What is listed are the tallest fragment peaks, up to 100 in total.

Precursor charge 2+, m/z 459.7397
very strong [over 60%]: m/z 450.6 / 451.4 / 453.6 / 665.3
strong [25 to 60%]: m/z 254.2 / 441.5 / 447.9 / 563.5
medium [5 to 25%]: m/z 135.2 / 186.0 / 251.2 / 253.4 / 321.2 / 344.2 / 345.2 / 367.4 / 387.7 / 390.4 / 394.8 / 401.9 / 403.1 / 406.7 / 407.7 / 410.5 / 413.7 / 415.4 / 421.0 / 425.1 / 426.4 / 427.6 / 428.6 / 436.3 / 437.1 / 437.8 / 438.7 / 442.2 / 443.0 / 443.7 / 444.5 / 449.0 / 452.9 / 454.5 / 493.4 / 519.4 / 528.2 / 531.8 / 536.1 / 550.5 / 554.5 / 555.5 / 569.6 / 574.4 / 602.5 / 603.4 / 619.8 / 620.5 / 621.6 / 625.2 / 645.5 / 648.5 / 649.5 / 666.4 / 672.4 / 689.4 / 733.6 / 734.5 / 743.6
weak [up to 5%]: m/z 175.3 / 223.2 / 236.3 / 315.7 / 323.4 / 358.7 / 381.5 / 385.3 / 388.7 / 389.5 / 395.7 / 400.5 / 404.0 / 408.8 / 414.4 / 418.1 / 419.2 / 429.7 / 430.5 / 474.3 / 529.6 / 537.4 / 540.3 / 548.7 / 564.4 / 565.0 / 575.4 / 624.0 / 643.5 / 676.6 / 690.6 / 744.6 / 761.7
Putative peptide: GQLGHGDTK(+6.02), probability 0.98
PTMs: a heavy SILAC label on K9 | Elemental formula: C31[13C]6H61N13O14 | Matched intensity: 29% | Bond coverage: 6 of 8 | Protein: Protein RCC2 (RCC2, Q9P258) | Protein positions: 180-188 | Measured neutral mass: 917.465 Da
Ion assignments: 186.0 = b2; 254.2 = y2; 367.4 = y7++; 426.4 = y4; 450.6 = precursor-H2O++; 493.4 = b5; 550.5 = b6; 563.5 = y5; 564.4 = y5 M+1; 602.5 = y6-H2O; 620.5 = y6; 621.6 = y6 M+1; 665.3 = b7; 666.4 = b7 M+1; 733.6 = y7; 734.5 = y7 M+1

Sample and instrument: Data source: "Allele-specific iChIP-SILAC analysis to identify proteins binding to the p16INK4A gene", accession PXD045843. Sample organism: Homo sapiens. Sample details: strain: HCT116; material: cells; treatment: anti-FLAG immunoprecipitation (iChIP of p16INK4A locus). Protease used: trypsin. Tandem mass spectra were obtained on LTQ Orbitrap Velos by means of CID fragmentation. MS2 resolution: low (0.5 m/z tolerance).